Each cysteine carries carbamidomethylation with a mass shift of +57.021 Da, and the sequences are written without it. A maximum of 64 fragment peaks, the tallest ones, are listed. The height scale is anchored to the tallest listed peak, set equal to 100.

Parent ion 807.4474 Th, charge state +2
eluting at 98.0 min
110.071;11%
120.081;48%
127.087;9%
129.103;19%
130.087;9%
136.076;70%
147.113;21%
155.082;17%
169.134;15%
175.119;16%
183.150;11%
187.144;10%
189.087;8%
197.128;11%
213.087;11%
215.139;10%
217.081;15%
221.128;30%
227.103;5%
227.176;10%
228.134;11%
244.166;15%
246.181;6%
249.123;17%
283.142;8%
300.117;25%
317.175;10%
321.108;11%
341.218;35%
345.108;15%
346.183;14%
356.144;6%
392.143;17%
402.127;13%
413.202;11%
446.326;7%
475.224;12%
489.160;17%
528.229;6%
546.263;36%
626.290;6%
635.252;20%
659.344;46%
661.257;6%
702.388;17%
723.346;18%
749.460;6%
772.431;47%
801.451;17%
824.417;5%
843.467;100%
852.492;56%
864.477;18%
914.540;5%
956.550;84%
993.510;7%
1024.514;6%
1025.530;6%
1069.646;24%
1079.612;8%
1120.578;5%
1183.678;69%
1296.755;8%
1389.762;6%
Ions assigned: 175.119 [y1]; 346.183 [y3]; 475.224 [y4]; 546.263 [y5]; 659.344 [y6]; 772.431 [y7]; 843.467 [y8]; 956.550 [y9]; 1069.646 [y10]; 1183.678 [y11]; 1296.755 [y12]; 217.081 [b2]; 300.117 [b3-18]; 413.202 [b4-18]; 528.229 [b5-17]; 189.087 [a2]; 187.144 [int TI-28]; 197.128 [int TI-18]; 215.139 [int TI]; 227.176 [int LL]; 228.134 [int IN]; 341.218 [int INL]
Interpretation: SETINLLALLAENGR
Estimated probability: 0.99
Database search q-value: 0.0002; From protein: Oligomycin sensitivity conferral protein (409236, A0A7M7R5W9)

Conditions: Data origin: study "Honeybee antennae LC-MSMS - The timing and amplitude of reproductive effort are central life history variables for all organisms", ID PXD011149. Sample organism: Apis mellifera. The protease used was trypsin. Acquired on Q Exactive.